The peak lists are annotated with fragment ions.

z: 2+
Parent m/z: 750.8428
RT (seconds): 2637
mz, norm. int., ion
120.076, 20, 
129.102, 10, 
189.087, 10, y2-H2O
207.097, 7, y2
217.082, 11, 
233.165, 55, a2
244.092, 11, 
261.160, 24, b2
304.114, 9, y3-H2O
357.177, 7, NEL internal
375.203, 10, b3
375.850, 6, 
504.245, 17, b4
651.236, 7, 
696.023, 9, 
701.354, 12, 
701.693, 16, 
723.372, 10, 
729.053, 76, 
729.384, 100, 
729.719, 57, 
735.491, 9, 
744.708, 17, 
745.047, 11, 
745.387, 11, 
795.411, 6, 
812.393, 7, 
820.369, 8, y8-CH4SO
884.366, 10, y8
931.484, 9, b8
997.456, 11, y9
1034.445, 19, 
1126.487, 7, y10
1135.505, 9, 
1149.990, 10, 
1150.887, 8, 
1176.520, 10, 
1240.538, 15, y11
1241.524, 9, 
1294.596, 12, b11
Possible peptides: {"LFNELKGETM[Oxidation]DTS": 0.99}
PTMs: oxidation on M10
Molecular formula: C63H101N15O25S
Monoisotopic mass: 1499.6814 Da
Precursor error: -6.9 ppm
Bonds covered: 6 of 12
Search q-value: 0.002
Precursor neutral mass: 1499.671 Da
Order not shown by the fragments: L1-F2, K6-E8, T9-D11, T12-S13

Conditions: Taxonomy: Homo sapiens. Experimental condition: strain: SU-DIPG35; material: cultured cells; health: diffuse intrinsic pontine glioma; medium: tumor stem medium; extract: HLA-A2 peptide pull-down (BB7.2); method: Q Exactive Plus, nanoLC-MS/MS DDA. The samples were not digested with a protease.